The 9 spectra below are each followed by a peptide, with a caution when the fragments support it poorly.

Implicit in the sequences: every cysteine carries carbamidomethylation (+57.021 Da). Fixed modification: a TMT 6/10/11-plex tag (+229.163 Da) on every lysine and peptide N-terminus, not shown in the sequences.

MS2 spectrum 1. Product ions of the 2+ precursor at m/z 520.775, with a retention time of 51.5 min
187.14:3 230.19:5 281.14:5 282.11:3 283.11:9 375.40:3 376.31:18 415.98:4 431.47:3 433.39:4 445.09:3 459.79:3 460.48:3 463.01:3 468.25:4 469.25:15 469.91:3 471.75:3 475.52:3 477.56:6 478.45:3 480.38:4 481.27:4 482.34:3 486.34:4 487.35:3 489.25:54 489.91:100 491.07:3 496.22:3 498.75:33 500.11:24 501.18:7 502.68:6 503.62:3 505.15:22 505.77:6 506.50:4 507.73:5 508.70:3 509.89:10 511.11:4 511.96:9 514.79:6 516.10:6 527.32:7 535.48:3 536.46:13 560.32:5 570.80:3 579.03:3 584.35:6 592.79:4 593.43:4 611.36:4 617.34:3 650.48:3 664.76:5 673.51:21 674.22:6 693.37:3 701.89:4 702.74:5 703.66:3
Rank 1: no confident match

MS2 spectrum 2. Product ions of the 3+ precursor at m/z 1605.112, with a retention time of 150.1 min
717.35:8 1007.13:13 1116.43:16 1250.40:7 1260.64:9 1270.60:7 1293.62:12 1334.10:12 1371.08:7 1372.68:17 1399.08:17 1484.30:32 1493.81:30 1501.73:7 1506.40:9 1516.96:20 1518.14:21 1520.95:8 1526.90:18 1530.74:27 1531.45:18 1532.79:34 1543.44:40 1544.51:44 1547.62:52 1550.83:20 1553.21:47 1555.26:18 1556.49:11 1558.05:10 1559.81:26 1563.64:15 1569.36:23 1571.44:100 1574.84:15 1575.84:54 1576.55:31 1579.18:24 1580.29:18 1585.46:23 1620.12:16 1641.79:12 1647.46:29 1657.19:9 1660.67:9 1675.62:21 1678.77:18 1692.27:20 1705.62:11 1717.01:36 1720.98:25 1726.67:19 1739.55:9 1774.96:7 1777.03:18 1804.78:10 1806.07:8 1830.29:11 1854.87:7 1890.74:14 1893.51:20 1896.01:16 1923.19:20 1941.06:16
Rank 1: unknown

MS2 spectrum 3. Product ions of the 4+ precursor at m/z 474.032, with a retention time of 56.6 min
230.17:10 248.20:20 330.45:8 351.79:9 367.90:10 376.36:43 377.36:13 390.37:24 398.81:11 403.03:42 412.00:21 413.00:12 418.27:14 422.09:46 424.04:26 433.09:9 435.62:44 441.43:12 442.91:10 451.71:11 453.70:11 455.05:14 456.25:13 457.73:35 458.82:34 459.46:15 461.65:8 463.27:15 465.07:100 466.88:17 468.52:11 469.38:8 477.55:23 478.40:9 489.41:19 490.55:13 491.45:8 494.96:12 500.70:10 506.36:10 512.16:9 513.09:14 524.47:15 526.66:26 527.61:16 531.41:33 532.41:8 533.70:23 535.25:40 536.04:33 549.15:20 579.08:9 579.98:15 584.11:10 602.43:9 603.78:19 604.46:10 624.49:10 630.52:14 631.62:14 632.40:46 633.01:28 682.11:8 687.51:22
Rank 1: unassigned

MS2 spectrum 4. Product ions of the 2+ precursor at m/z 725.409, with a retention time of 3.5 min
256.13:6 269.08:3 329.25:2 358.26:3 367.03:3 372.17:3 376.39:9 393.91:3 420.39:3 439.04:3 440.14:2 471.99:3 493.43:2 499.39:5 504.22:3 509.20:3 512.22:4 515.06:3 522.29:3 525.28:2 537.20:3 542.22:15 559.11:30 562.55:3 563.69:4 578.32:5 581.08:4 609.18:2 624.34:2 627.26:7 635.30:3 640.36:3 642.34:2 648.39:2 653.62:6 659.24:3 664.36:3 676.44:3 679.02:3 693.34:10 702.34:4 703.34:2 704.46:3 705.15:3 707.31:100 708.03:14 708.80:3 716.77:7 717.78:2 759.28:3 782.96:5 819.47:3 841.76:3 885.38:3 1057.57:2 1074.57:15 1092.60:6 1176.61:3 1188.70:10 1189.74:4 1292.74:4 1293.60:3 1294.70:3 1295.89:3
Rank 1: QWSQLSDK
Conf.: 0.50
Fragment ions: y1+ 376.39; y3+ 578.32; b4+ 759.28; y5+ 819.47; b7-NH3+ 1057.57; b7+ 1074.57; y7+ 1092.60

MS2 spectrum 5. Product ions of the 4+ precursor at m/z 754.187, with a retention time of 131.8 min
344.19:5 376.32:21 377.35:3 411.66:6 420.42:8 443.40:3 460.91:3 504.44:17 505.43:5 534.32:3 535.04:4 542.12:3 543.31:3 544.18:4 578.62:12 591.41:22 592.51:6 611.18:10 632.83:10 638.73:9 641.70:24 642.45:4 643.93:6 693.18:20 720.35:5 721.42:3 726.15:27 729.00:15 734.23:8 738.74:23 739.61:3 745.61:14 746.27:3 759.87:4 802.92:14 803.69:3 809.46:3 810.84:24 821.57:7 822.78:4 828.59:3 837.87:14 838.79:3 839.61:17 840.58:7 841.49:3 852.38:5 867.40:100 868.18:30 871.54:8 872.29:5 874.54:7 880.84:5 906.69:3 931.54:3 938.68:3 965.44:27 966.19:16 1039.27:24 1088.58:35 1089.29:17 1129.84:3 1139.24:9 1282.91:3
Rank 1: VKDVYVITDQIPVFVTM(+15.99)SQK
Conf.: 0.99
Modifications: oxidation on M17
Share of listed intensity explained: 47%
Protein match: Transmembrane glycoprotein NMB (Gpnmb, Q99P91)
Species: Mus musculus
Residues the ladder does not order: V1-I7, T8-I11, P12-V13
Fragment ions: y1+ 376.32; y1+ isotope 377.35; y5++ 420.42; y2+ 504.44; y2+ isotope 505.43; y3+ 591.41; y3+ isotope 592.51; b7++ 638.73; y9++ 641.70; y4+ 738.74; y4+ isotope 739.61; y5-H2O+ 821.57; y5+ 839.61; y5+ isotope 840.58; b11++ 867.40; y6+ 938.68; b13++ 965.44; b15++ 1088.58

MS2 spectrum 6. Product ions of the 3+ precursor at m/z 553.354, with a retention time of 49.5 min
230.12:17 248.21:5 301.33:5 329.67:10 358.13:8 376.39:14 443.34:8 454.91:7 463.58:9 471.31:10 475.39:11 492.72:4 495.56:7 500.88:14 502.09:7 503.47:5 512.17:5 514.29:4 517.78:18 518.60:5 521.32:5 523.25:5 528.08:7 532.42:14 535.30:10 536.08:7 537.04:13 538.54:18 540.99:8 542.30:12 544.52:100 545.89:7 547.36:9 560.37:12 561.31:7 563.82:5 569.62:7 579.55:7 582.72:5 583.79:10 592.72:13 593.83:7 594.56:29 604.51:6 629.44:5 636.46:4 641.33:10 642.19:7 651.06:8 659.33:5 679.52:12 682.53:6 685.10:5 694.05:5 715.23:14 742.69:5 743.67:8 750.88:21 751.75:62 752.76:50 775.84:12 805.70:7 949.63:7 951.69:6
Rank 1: AGIPKEEVK
Conf.: 0.95
Modifications: only the fixed ones
Share of listed intensity explained: 21%
Protein match: Acetyl-CoA acetyltransferase, mitochondrial (Acat1, Q8QZT1)
Species: Mus musculus
Residues the ladder does not order: none
Fragment ions: b1+ 301.33; y1+ 376.39; a3+ 443.34; b5++ 463.58; b3+ 471.31; y2+ 475.39; b6++ 528.08; y5-H2O++ 537.04; y5++ 545.89; prec-H2O+++ 547.36; b7++ 592.72; y6++ 594.56; y3+ 604.51; y7++ 651.06; y8++ 679.52

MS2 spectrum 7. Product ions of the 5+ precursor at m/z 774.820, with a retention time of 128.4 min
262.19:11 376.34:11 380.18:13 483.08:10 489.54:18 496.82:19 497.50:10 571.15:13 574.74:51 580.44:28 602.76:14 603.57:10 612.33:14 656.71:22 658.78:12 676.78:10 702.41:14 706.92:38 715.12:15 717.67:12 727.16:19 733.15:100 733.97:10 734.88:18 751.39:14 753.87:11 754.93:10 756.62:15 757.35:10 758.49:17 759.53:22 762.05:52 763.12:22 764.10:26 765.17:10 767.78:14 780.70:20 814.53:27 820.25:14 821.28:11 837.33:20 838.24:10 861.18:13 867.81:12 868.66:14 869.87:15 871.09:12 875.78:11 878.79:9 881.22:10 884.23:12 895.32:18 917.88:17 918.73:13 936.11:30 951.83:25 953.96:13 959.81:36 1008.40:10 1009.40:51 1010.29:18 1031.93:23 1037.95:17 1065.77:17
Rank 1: unassigned

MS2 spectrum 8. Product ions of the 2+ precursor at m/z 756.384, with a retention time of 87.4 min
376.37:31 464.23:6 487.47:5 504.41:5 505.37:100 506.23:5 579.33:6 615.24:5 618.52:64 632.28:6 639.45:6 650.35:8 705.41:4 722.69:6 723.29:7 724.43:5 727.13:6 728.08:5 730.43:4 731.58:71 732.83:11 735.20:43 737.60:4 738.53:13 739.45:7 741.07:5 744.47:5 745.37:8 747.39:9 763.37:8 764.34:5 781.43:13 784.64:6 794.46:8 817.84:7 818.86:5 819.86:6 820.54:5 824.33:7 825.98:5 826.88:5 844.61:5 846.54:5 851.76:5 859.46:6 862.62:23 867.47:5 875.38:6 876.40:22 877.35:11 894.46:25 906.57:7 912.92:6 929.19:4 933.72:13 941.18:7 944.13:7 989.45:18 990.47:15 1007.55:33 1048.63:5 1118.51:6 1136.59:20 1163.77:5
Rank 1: DCLTCQEK
Conf.: 0.30
Fragment ions: y1+ 376.37; y2+ 505.37; y2+ isotope 506.23; b3+ 618.52; prec-H2O++ 747.39; y5+ 894.46; b6-H2O+ 989.45; y6+ or b6+ 1007.55; b7-H2O+ 1118.51; b7+ 1136.59

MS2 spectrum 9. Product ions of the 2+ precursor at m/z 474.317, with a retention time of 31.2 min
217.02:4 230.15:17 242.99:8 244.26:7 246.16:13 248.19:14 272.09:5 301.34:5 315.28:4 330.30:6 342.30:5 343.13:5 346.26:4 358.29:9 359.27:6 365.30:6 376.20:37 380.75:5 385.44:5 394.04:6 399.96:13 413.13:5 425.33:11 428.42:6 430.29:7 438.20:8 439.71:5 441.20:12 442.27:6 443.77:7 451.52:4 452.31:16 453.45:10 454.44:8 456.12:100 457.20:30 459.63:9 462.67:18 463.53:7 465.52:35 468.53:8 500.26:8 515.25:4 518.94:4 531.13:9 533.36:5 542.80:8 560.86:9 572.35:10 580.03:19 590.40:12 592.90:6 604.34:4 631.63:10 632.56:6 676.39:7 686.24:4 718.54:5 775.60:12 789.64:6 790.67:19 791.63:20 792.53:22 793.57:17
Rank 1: unassigned

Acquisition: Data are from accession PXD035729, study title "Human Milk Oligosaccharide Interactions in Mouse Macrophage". The biological material was derived from Mus musculus. Recorded for this sample: strain: RAW 264.7; material: macrophage cells; extract: streptavidin enrichment of probe-crosslinked proteins. Digestion protease: trypsin. Fragmentation | CID. The fragment scans are low resolution (about ±0.5 m/z).